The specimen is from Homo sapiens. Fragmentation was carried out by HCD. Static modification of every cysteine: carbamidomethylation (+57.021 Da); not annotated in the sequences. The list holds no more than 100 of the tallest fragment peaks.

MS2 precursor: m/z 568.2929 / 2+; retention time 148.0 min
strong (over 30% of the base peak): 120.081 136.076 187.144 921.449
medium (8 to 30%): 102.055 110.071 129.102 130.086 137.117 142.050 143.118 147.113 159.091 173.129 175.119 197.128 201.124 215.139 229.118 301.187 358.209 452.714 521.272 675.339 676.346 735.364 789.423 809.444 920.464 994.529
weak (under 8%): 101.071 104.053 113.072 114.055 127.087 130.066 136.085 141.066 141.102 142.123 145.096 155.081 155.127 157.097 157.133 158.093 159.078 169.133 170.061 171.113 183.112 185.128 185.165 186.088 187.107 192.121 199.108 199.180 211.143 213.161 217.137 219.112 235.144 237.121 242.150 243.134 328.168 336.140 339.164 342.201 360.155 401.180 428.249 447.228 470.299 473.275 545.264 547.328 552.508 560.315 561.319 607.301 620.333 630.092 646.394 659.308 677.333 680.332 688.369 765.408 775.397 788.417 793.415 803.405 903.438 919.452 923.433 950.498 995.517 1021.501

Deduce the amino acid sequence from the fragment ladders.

From precursor m/z 568.2929 and charge 2+, the neutral mass comes to 1134.571 Da.

y-ion series, C-terminus onward, starting at 19.018 (water plus a proton):
y1 147.113: +128.095 = K
y3 301.187: +154.074 = tentatively G + P, order unknown
y4 358.209: +57.022 = G
y5 521.272: +163.063 = Y
y6 620.333: +99.061 = V
y7 735.364: +115.031 = D
y8 921.449: +186.085 = W
Going from the last y ion to the whole peptide (MH+): 214.13 = tentatively L/I + T, order unknown

So far the sequence reads {214.13}WDVYG{154.074}K, with masses in place of the unread parts.

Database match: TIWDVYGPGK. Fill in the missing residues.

- TI: calculated 214.132, observed 214.13
- PG: calculated 154.074, observed 154.074
The peptide's calculated mass is 1134.571 Da.

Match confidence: confident
Ions assigned: y_1 147.113, y_3 301.187, y_4 358.209, y_5 521.272, y_6 620.333, y_7 735.364, y_8 921.449, b_2 215.139, y_1-H2O 129.102, y_1-NH3 130.086, y_2-NH3 187.107, y_8-H2O 903.438, y_8-NH3^2+ 452.714, b_2-H2O 197.128, a_2 187.144, internal-GP-CO 127.087, internal-GP 155.081, internal-WDV 401.180, immonium Y 136.076, immonium W 159.091